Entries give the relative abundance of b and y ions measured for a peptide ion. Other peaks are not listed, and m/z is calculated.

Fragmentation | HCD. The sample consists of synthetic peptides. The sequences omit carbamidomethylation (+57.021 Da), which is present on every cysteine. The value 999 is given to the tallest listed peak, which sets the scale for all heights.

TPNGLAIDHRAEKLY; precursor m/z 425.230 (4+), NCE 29
182.081	519	y1
199.108	120	b2
295.165	160	y2
306.171	160	y7^3
313.151	30	b3
344.514	50	y8^3
370.172	380	b4
382.208	320	y9^3
382.872	10	b11^3
390.224	30	y6^2
405.888	160	y10^3
423.260	60	y3
458.754	999	y7^2
462.589	50	y12^3
483.256	220	b5
500.604	50	y13^3
506.279	70	b14^3
516.267	849	y8^2
532.955	240	y14^3
552.303	20	y4
554.293	190	b6
572.809	450	y9^2
573.804	70	b11^2
608.328	629	y10^2
623.340	60	y5
638.326	20	b12^2
664.870	50	y11^2
693.380	160	y12^2
750.402	150	y13^2
779.441	30	y6
916.500	40	y7
1031.527	40	y8
1144.611	10	y9
1215.648	20	y10

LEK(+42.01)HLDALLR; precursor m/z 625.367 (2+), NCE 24
175.119	100	y1
243.134	50	b2
288.203	40	y2
401.287	40	y3
413.239	260	b3
419.251	80	y7^2
472.324	160	y4
504.303	999	y8^2
550.298	140	b4
568.825	210	y9^2
587.351	240	y5
663.382	120	b5
700.435	250	y6
778.409	120	b6
837.494	460	y7
849.446	40	b7
962.531	70	b8
1007.600	120	y8
1075.615	70	b9

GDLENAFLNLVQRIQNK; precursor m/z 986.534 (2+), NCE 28
147.113	90	y1
261.156	490	y2
286.140	210	b3
389.214	300	y3
415.182	180	b4
502.298	220	y4
529.225	80	b5
600.262	430	b6
613.372	40	y10^2
658.399	410	y5
686.907	180	y11^2
722.425	200	y12^2
735.889	60	b13^2
747.331	200	b7
779.447	490	y13^2
786.458	589	y6
792.431	30	b14^2
843.968	230	y14^2
856.460	50	b15^2
860.415	150	b8
885.526	629	y7
900.510	999	y15^2
913.481	70	b16^2
958.023	30	y16^2
974.458	80	b9
998.611	390	y8
1087.542	150	b10
1112.653	979	y9
1186.610	60	b11
1225.738	719	y10
1314.669	30	b12
1372.806	639	y11
1443.843	220	y12
1470.770	150	b13
1557.886	190	y13
1583.854	260	b14
1686.929	30	y14
1711.913	220	b15
1825.956	40	b16

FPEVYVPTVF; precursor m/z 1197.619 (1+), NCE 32
166.086	30	y1
245.128	260	b2
265.155	160	y2
366.202	40	y3
374.171	859	b3
463.255	729	y4
473.239	759	b4
562.324	140	y5
636.303	999	b5
735.371	559	b6
933.472	40	b8
1032.540	20	b9

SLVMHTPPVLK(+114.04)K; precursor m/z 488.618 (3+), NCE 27
147.113	70	y1
201.123	480	b2
251.671	20	y3^2
300.192	60	b3
335.173	30	b6^2
349.732	40	y5^2
383.699	50	b7^2
389.251	140	y2
398.258	280	y6^2
432.226	50	b8^2
448.782	20	y7^2
502.335	340	y3
517.311	260	y8^2
568.291	30	b5
582.832	210	y9^2
601.403	130	y4
632.366	999	y10^2
669.339	140	b6
688.908	70	y11^2
698.456	280	y5
766.392	20	b7
795.509	669	y6
896.556	170	y7
962.513	20	b9
1033.615	30	y8

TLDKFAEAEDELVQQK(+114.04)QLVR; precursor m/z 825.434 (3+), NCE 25
175.119	490	y1
215.139	190	b2
274.187	250	y2
330.166	100	b3
387.271	210	y3
443.267	110	y6^2
458.261	110	b4
507.296	280	y7^2
515.330	300	y4
556.830	260	y8^2
560.761	130	b10^2
605.329	150	b5
613.372	140	y9^2
625.283	500	b11^2
676.366	110	b6
677.894	90	y10^2
681.825	360	b12^2
731.359	120	b13^2
735.407	80	y11^2
757.468	440	y5
795.388	70	b14^2
799.928	30	y12^2
805.409	210	b7
835.447	120	y13^2
859.418	80	b15^2
876.446	100	b8
885.526	539	y6
899.968	110	y14^2
935.487	330	y15^2
980.487	170	b16^2
1005.489	160	b9
1009.021	290	y16^2
1013.585	999	y7
1044.516	110	b17^2
1073.069	110	y17^2
1101.058	130	b18^2
1112.653	350	y8
1120.516	130	b10
1130.582	280	y18^2
1150.592	220	b19^2
1225.738	50	y9
1249.558	440	b11
1362.642	280	b12
1461.711	280	b13
1589.769	60	b14

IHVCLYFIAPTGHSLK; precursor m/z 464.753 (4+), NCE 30
147.113	90	y1
247.141	10	y7^3
251.150	160	b2
255.628	20	b4^2
260.197	30	y2
321.682	30	y6^2
347.229	50	y3
350.219	180	b3
370.208	999	y7^2
405.727	360	y8^2
462.269	40	y9^2
484.288	20	y4
510.249	470	b4
535.803	50	y10^2
541.309	140	y5
623.333	589	b5
642.357	250	y6
739.410	639	y7
786.397	280	b6
810.447	440	y8
923.531	60	y9
933.465	110	b7